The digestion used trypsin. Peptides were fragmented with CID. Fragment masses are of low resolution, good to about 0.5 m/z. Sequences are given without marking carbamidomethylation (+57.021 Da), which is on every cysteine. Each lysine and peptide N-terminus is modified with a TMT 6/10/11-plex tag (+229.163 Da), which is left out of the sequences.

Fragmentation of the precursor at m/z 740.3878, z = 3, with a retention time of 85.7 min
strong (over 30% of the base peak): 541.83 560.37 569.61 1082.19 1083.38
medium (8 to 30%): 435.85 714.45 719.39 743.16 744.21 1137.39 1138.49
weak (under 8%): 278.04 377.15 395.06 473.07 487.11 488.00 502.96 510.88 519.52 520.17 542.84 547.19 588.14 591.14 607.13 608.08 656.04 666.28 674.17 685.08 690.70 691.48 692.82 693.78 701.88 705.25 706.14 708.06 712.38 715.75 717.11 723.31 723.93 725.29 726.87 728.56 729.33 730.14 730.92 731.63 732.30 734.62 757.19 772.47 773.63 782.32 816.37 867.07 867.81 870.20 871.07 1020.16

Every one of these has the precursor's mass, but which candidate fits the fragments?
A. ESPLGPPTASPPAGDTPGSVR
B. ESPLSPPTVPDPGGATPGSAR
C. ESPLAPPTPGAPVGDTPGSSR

Chosen: B (ESPLSPPTVPDPGGATPGSAR). The number of matched b and y ions is 6 for A, 14 for B and 6 for C.

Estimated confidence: 0.99
Peak annotations: 487.11 -> y5; 588.14 -> y6; 870.20 -> y10; 435.85 -> y10²⁺; 1082.19 -> y12; 541.83 -> y12²⁺; 591.14 -> y13²⁺; 782.32 -> y17²⁺; 656.04 -> b4; 743.16 -> b5; 1137.39 -> b9; 488.00 -> y5 isotope; 871.07 -> y10 isotope